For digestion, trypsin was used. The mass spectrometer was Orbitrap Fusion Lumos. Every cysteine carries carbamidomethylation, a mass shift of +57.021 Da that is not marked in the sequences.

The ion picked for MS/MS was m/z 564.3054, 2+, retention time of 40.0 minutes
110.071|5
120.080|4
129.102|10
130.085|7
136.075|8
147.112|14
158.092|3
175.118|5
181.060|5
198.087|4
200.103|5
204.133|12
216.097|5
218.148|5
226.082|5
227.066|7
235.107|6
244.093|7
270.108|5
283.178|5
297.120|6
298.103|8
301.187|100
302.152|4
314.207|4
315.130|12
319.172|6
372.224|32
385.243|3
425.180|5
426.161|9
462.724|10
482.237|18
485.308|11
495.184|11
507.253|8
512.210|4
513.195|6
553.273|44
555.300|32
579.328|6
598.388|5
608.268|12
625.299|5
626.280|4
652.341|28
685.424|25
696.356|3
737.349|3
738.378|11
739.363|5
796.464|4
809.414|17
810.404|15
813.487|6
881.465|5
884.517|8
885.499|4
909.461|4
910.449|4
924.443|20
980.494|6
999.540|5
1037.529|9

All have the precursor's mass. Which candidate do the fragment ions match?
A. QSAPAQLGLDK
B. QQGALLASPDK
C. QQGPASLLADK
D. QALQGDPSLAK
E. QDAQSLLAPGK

QDAQSLLAPGK, listed as E. Matched b and y ions: 4 for A, 3 for B, 3 for C, 5 for D and 12 for E.

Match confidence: 0.99
Annotated peaks: y1 (147.11) | y2 (204.13) | y3 (301.19) | y4 (372.22) | y5 (485.31) | y6 (598.39) | y7 (685.42) | y8 (813.49) | y9 (884.52) | y10 (999.54) | b2 (244.09) | b3 (315.13) | y1-H2O (129.10) | y1-NH3 (130.09) | y3-H2O (283.18) | y8-NH3 (796.46) | b2-H2O (226.08) | b2-NH3 (227.07) | b3-H2O (297.12) | b3-NH3 (298.10) | b4-H2O (425.18) | b4-NH3 (426.16) | b5-H2O (512.21) | b5-NH3 (513.20) | b6-H2O (625.30) | b6-NH3 (626.28) | b7-H2O (738.38) | b7-NH3 (739.36) | b8-H2O (809.41) | b8-NH3 (810.40) | a2 (216.10) | parent-H2O²⁺ (555.30) | internal AQ (200.10) | internal SLL (314.21) | internal SLLA (385.24)
Probable second peptide in the scan: KHEAIETDIVAYSGR, 3+, precursor 563.63. Ions: y1 (175.12) | y3 (319.17) | y4 (482.24) | y5 (553.27) | b5 (579.33) | y6 (652.34) | b8 (924.44) | b9 (1037.53)